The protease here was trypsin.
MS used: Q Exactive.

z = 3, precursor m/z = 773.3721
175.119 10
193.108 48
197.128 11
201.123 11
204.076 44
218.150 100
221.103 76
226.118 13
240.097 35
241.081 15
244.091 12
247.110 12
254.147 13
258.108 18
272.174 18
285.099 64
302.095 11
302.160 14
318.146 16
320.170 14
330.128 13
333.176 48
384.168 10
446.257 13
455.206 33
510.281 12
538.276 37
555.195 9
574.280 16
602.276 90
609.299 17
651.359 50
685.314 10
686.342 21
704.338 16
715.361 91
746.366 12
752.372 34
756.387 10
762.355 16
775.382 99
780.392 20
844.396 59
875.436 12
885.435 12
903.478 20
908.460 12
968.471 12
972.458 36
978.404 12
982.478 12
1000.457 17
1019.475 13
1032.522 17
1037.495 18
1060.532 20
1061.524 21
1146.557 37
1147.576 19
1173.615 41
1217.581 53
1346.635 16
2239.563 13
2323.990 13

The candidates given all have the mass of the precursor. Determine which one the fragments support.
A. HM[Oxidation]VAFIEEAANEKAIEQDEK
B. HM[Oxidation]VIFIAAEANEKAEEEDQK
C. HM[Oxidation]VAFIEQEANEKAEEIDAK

C
Matched fragment ions of the b and y series: 6 for A, 2 for B and 18 for C.

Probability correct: 0.99
Fragment annotation:
ion	m/z
y2+	218.150
y7+	775.382
b6+	715.361
b5+	602.276
b2-CH4SO+	221.103
b2+	285.099
b7+	844.396
y11+	1217.581
b6-CH4SO+	651.359
y3+	333.176
b5-CH4SO+	538.276
y10+	1146.557
b8+	972.458
internal EQ-H2O	240.097
b4+	455.206
y6-H2O+	686.342
y8+	903.478
internal EQ	258.108
b9-CH4SO+	1037.495
y11++	609.299
y9+	1032.522
y12+	1346.635
internal M[Oxidation]VA	318.146
a5+	574.280
y6+	704.338
b3-CH4SO+	320.170
y4+	446.257
internal AEE	330.128
b8-CH4SO+	908.460
internal M[Oxidation]V	247.110
internal NE	244.091
y2-NH3+	201.123
b3+	384.168